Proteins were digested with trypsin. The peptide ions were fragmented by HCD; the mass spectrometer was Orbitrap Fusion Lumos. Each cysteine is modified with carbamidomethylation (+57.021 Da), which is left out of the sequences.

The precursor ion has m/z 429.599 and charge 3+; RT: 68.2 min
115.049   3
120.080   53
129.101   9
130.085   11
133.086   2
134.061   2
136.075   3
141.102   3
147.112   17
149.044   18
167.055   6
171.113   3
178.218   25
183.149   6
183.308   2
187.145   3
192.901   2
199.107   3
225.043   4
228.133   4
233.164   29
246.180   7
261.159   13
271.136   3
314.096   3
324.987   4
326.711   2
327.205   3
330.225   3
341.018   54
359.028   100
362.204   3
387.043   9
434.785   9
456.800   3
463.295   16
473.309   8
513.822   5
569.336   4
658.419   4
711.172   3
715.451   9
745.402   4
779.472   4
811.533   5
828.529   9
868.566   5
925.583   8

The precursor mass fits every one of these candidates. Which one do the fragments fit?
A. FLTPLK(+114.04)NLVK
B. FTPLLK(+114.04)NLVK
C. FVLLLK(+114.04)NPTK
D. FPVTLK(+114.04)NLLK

Answer: A, FLTPLK(+114.04)NLVK. The counts of b and y ions that match are 10 for A, 5 for B, 3 for C and 2 for D.

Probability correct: 0.99
What each peak is: immonium F at 120.080, a2 at 233.164, y1 at 147.112, y7 2+ at 463.295, b2 at 261.159, y1-NH3 at 130.085, y1-H2O at 129.101, y6 at 828.529, y5 at 715.451, y4 at 473.309, y7 at 925.583, y2 at 246.180, y8 2+ at 513.822, int. K(+114.04)NLV at 569.336, int. PLK(+114.04)NLV at 779.472, b3 at 362.204, int. NLV at 327.205